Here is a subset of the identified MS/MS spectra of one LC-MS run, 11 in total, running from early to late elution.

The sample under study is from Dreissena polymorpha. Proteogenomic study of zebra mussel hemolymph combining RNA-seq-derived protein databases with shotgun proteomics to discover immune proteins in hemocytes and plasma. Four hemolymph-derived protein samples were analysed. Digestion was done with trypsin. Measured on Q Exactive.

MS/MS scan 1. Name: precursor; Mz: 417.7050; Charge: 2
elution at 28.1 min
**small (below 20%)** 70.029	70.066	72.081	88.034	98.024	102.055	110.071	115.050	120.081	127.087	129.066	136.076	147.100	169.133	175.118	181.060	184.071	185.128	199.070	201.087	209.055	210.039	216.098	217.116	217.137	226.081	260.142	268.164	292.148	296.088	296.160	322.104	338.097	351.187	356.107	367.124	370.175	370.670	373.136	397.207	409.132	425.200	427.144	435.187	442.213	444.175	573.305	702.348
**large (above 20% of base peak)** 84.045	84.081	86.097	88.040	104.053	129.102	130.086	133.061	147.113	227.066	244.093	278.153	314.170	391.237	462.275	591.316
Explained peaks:
84.045,immonium E-18
84.081,immonium K-17
86.097,immonium L/I
88.040,a1
102.055,immonium E
104.053,immonium M
129.102,y1-18
130.086,y1-17
147.113,y1
185.128,int AL
201.087,int EA
216.098,a2
226.081,b2-18
227.066,b2-17
244.093,b2
260.142,y2-18
278.153,y2
296.160,y5^2
314.170,int EAL
351.187,y6-18^2
356.107,b3-17
373.136,b3
391.237,y3
427.144,b4-17
444.175,b4
462.275,y4
573.305,y5-18
591.316,y5
702.348,y6-17
Proposed sequence: DQEALMK - confident
Monoisotopic mass: 833.3953 Da

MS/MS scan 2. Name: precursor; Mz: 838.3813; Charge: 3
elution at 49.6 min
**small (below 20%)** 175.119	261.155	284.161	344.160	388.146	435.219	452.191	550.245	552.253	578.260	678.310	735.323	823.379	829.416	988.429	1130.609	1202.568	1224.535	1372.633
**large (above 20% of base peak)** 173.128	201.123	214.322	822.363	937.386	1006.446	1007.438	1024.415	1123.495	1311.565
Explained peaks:
173.128,a2
201.123,b2
261.155,y2
284.161,int PVS
388.146,int DSGQ
435.219,y4
550.245,y5
552.253,b10^2
678.310,y6
735.323,y7
822.363,y8
937.386,y9
988.429,b9-18
1006.446,b9
1024.415,y10
1123.495,y11
1202.568,b11
1224.535,y12
1311.565,y13
1372.633,b13-18
Proposed sequence: SLFGENDKDPVSTVSDSGQDSSNK - confident
Monoisotopic mass: 2512.1201 Da

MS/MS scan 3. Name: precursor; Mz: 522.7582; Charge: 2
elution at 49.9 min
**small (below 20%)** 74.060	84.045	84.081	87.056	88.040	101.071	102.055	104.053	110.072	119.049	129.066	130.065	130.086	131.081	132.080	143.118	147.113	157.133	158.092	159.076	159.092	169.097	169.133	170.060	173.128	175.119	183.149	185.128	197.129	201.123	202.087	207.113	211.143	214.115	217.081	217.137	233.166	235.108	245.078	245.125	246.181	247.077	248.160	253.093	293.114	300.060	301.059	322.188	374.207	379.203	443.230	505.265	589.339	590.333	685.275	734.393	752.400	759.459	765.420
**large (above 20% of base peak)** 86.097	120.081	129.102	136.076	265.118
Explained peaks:
74.060,immonium T
84.045,immonium E-18
84.081,immonium K-17
86.097,immonium L/I
102.055,immonium E
104.053,immonium M
129.102,y1-18
130.086,y1-17
136.076,immonium Y
147.113,y1
183.149,int PL-28
211.143,int PL
248.160,y2
265.118,a2
293.114,b2
374.207,int YPL
379.203,y3
443.230,int PLMT
589.339,y5
734.393,y6-18
752.400,y6
Proposed sequence: YEYPLMTK - confident
Monoisotopic mass: 1043.4998 Da

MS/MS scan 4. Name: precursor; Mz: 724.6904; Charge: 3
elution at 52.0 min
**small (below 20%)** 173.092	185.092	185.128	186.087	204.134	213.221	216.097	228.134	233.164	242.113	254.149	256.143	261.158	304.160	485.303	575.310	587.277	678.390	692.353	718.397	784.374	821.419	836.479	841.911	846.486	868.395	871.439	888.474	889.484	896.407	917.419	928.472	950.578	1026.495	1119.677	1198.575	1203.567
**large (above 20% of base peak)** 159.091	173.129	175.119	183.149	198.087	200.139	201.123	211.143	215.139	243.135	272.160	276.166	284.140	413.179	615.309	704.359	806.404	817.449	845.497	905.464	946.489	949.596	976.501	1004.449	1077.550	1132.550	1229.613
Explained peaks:
159.091,immonium W
198.087,b3-18
204.134,y2
216.097,b3
242.113,int SGP
413.179,b5-18
575.310,y5
615.309,y10^2
704.359,y6
817.449,y7
871.439,y16^2
928.472,y8-18
946.489,y8
1132.550,y9
1229.613,y10
Proposed sequence: GSANTTGSGPLPWEIEENKGK - probable
Monoisotopic mass: 2171.0495 Da

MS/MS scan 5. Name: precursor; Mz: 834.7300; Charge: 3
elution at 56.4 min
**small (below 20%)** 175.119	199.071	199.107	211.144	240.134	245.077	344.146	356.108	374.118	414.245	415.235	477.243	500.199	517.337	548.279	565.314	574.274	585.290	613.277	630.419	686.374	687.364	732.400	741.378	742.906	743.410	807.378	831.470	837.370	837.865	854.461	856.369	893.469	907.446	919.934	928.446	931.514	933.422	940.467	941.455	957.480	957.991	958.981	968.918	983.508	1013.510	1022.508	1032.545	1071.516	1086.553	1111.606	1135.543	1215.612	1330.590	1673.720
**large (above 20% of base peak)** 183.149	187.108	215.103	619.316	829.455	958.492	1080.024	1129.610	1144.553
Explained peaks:
175.119,y1
183.149,int PI-28
187.108,a2
211.144,int PI
215.103,b2
245.077,int ED
344.146,b3
356.108,int EDE-18
374.118,int EDE
414.245,int REK
415.235,y8^2
477.243,y4
548.279,y5
619.316,y6
686.374,y12^2
732.400,y7
742.906,y13^2
743.410,y13^2+i
829.455,y8
837.370,b13^2
837.865,b13^2+i
893.469,y15^2
933.422,b15-18^2
957.991,y16^2
958.492,y9
1013.510,y17-18^2
1022.508,y17^2
1071.516,y18-17^2
1080.024,y18^2
1135.543,y19-18^2
1144.553,y19^2
1673.720,b13
Proposed sequence: DVEDEEDWIREKEPIAASTNR - confident
Monoisotopic mass: 2501.1670 Da

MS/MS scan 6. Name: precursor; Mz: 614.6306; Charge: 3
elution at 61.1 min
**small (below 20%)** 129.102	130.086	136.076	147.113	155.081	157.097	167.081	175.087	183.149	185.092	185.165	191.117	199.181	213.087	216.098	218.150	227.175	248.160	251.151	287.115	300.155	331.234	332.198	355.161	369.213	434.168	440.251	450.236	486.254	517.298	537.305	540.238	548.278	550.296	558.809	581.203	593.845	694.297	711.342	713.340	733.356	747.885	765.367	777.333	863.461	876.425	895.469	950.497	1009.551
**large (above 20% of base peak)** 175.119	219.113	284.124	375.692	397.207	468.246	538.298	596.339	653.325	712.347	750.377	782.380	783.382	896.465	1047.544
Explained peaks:
136.076,immonium Y
175.119,y1
216.098,b2
375.692,y6^2
434.168,b4
538.298,y4
581.203,b5
653.325,y5
733.356,y6-17
750.377,y6
777.333,b7-18
863.461,y7
950.497,y8
1047.544,y9
Proposed sequence: TNM(+15.99)AM(+15.99)LTPSIPDYTVR - confident
Monoisotopic mass: 1840.8699 Da

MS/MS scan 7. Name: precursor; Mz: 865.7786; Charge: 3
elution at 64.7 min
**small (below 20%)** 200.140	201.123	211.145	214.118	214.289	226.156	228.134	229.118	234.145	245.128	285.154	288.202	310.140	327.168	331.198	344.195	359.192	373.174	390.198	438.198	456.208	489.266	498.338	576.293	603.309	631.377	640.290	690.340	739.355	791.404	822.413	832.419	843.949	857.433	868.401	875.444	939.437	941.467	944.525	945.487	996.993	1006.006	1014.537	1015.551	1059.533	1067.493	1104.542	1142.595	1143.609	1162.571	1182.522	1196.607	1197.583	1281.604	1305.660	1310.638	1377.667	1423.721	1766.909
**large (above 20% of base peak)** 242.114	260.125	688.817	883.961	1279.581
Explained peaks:
242.114,b3-18
260.125,b3
285.154,int AVN
331.198,a4
344.195,int PFV
359.192,b4
373.174,y3-17
390.198,y3
456.208,b5-17
489.266,y4
603.309,y5
832.419,y7
875.444,y15-17^2
883.961,y15^2
941.467,y16^2
945.487,y8
996.993,b18^2
1059.533,y9
1196.607,y10
1310.638,y11
1423.721,y12
1766.909,y15
Proposed sequence: TSAVNIQDPFVLNHNITQNVNEK - confident
Monoisotopic mass: 2594.3089 Da

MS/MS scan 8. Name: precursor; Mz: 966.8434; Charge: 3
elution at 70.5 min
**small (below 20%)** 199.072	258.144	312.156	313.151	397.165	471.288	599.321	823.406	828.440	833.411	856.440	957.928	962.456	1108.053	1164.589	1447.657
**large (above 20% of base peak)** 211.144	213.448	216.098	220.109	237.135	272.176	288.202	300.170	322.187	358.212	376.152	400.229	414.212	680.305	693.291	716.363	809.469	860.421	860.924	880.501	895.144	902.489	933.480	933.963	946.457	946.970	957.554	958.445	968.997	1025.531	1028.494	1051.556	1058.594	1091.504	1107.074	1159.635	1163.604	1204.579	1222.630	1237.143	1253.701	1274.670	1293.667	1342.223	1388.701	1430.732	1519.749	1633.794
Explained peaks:
199.072,b2-17
216.098,b2
300.170,y5^2
313.151,b3
322.187,int LAH
358.212,int PLF
400.229,y3
599.321,y5
809.469,y7
856.440,y17-17^2
880.501,y8
895.144,y25^3
933.480,y18^2
968.997,y19^2
1025.531,y20^2
1051.556,y10
1107.074,y21^2
1163.604,y22^2
1222.630,y12
1237.143,y23^2
1293.667,y13
1342.223,y25^2
1430.732,y14
Proposed sequence: SQPLFLYLAHQAVHAGNGNAPLQAPQR - confident
Monoisotopic mass: 2897.5049 Da

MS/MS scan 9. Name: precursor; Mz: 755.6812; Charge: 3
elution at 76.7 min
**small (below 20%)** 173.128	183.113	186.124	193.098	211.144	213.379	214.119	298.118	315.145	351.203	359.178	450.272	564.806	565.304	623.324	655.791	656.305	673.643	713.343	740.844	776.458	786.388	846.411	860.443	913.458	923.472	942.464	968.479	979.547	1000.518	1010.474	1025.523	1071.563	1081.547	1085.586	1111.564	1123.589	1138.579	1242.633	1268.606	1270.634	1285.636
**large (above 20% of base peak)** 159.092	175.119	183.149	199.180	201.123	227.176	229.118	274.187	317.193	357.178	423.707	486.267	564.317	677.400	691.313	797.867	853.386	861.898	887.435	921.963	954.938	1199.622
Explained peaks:
159.092,immonium W
175.119,y1
186.124,int NV-28
201.123,a2
214.119,int NV
229.118,b2
315.145,int QW
317.193,y3
357.178,b3
423.707,y7^2
655.791,y11^2
691.313,y12^2
740.844,y13^2
797.867,y14^2
846.411,y7
853.386,y15-17^2
861.898,y15^2
954.938,y16^2
Proposed sequence: DLQWQNVAMAFDEREDAAR - confident
Monoisotopic mass: 2264.0280 Da

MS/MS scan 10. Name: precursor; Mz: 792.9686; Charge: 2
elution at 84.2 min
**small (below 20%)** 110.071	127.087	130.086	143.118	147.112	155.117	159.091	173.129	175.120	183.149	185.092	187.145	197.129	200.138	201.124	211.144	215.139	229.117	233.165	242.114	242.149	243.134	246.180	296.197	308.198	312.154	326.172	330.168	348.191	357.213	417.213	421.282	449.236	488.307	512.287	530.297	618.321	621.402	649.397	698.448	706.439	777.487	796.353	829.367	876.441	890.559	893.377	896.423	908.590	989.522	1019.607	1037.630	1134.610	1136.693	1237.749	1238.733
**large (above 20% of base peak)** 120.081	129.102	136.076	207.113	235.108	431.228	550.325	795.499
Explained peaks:
120.081,immonium F
129.102,y1-18
130.086,y1-17
147.112,y1
173.129,int TV-28
183.149,int LP-28
187.145,int IT-28
197.129,int IT-18
201.124,int TV
207.113,a2
211.144,int LP
215.139,int IT
229.117,int VE
235.108,b2
243.134,int EL
246.180,y2
308.198,int LPP
312.154,int TVE-18
330.168,int TVE
348.191,b3
357.213,y3-18
421.282,int LPPI
431.228,b4-18
449.236,b4
488.307,y4
530.297,b5-18
550.325,int PPIIE
698.448,y6
777.487,y7-18
795.499,y7
890.559,y8-18
908.590,y8
1019.607,y9-18
1037.630,y9
1136.693,y10
1237.749,y11
Proposed sequence: SFITVELPPIIEVK - confident
Monoisotopic mass: 1583.9174 Da

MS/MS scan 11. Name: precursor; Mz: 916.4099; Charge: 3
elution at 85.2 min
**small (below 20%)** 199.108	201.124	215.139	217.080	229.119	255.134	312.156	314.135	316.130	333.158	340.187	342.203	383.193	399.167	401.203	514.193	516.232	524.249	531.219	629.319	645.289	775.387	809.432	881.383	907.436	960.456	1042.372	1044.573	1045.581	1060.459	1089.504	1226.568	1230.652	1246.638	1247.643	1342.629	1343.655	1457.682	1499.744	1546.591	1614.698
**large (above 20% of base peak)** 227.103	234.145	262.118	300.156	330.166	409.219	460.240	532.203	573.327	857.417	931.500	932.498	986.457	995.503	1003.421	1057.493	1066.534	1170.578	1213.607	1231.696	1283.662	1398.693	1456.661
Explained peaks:
234.145,y2
300.156,b3
312.156,int LTD-18
314.135,int PES
330.166,int LTD
340.187,int LPE
342.203,int DLL
383.193,b4-18
401.203,b4
460.240,y4
516.232,b5
573.327,y5
629.319,b6
775.387,y7
857.417,b8
881.383,y16^2
960.456,y9
986.457,b9
1003.421,y18^2
1089.504,y10
1226.568,y11
1614.698,y15
Proposed sequence: DALTDLLDEFGTDDHEGQSDLPESK - confident
Monoisotopic mass: 2746.2093 Da
Probable second peptide in the scan: FNINEFAGEWFTVTR, 2+, precursor 915.94. Ions: b2 262.118, y6 809.432, y8 995.503, y9 1066.534, y10 1213.607, b12 1456.661